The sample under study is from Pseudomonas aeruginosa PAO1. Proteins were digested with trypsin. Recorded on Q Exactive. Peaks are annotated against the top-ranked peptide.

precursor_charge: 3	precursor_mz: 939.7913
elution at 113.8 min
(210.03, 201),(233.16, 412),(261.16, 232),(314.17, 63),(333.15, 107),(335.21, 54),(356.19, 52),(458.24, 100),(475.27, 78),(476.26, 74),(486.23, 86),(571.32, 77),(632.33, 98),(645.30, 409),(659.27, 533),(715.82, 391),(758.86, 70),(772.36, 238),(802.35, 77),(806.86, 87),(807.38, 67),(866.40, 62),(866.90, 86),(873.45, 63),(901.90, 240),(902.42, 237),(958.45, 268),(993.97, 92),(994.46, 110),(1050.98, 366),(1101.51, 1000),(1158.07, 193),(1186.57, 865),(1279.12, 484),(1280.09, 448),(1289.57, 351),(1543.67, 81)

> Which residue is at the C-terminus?
The residue is arginine (R).

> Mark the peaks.
632.33 -> y_5, 1289.57 -> y_10, 645.30 -> y_10(2+), 802.35 -> y_13(2+) +AQD, 866.40 -> y_14(2+) +Q, 901.90 -> y_15(2+) +A, 958.45 -> y_16(2+) +L, 993.97 -> y_17(2+) +A, 1050.98 -> y_18(2+) +N, 1101.51 -> y_19(2+) +T, 1158.07 -> y_20(2+) +I, 1186.57 -> y_21(2+) +G, 1279.12 -> y_23(2+) +GQ, 261.16 -> b_2 +LF, 486.23 -> b_5-NH3, 233.16 -> a_2, 333.15 -> int. FGQ, 356.19 -> int. GQGI, 866.90 -> y_14(2+) 13C

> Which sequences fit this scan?
LFGQGITNALAQAQDPERC[Carbamidomethyl]DEQLSR
Estimated probability: 99%

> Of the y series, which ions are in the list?
y5, y10, y13, y14, y15, y16, y17, y18, y19, y20, y21 and y23.